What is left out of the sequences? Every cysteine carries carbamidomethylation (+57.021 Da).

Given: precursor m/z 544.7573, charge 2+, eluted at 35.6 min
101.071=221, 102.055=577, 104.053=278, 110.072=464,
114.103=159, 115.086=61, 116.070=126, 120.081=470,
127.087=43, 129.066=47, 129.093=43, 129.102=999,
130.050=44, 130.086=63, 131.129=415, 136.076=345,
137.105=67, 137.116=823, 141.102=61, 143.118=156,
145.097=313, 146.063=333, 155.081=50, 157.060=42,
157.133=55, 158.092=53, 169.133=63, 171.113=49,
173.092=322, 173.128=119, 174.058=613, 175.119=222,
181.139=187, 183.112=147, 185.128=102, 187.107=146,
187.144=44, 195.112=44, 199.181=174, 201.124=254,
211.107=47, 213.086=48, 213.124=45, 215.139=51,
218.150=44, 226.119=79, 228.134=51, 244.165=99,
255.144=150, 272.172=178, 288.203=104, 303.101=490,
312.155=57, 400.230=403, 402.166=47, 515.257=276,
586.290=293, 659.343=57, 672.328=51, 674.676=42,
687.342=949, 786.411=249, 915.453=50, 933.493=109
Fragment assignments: y1 +R 175.119 | y2 +P 272.172 | y3 +Q 400.230 | y4 +D 515.257 | y5 +A 586.290 | y6 +T 687.342 | y7 +V 786.411 | y8 +E 915.453 | b1 +[+42.0106]-M 174.058 | b2 +E 303.101 | b3 +V 402.166 | y1-NH3 158.092 | y2-NH3 255.144 | a1 146.063 | immonium Q 101.071 | immonium E 102.055 | immonium M 104.053
Assignment: [+42.0106]-MEVTADQPR (99%)
Modified residues: acetylation on the N-terminus
Molecular formula: C44H73N13O17S
Theoretical neutral mass: 1087.4968 Da
Matched intensity: 42%
Residues the ladder does not order: none

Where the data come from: The sample derives from Homo sapiens. Protease: trypsin. Fragmentation was done with HCD.